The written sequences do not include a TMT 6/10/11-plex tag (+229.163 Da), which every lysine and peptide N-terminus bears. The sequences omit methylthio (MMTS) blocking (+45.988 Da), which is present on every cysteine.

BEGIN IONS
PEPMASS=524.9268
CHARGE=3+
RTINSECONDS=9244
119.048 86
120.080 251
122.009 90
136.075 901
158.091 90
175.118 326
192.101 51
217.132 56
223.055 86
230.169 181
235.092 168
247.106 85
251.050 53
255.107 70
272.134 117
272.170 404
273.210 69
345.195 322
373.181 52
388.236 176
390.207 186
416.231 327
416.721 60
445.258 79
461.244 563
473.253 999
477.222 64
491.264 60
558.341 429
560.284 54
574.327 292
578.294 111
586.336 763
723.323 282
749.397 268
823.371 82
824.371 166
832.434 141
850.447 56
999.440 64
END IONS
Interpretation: DAGIYTCIATNR
Estimated confidence: 99%
Theoretical neutral mass: 1571.7639 Da
Error: -3.4 ppm
Cleavages seen: 10 of 11
Measured neutral mass: 1571.759 Da
Order taken from the database: T10-N11
Peak annotations: 136.075 = immonium Y | 158.091 = y_1-NH3+ | 175.118 = y_1+ | 223.055 = int. TC-CO | 230.169 = intact tag | 251.050 = int. TC | 272.134 = y_2-NH3+ | 345.195 = b_1+ | 373.181 = y_3-NH3+ | 388.236 = a_2+ | 390.207 = y_3+ | 416.231 = b_2+ | 445.258 = a_3+ | 461.244 = y_4+ | 473.253 = b_3+ | 558.341 = a_4+ | 574.327 = y_5+ | 586.336 = b_4+ | 723.323 = y_6+ | 749.397 = b_5+ | 824.371 = y_7+ | 832.434 = b_6-H2O+ | 850.447 = b_6+ | 999.440 = b_7+

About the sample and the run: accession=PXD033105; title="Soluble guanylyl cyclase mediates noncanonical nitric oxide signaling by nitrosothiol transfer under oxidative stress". The study's record names Mus musculus and Rattus norvegicus. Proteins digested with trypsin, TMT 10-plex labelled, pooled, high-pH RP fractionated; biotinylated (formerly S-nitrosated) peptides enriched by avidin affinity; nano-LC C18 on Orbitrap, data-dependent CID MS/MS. The protease here was trypsin. Spectrometer: Q Exactive HF.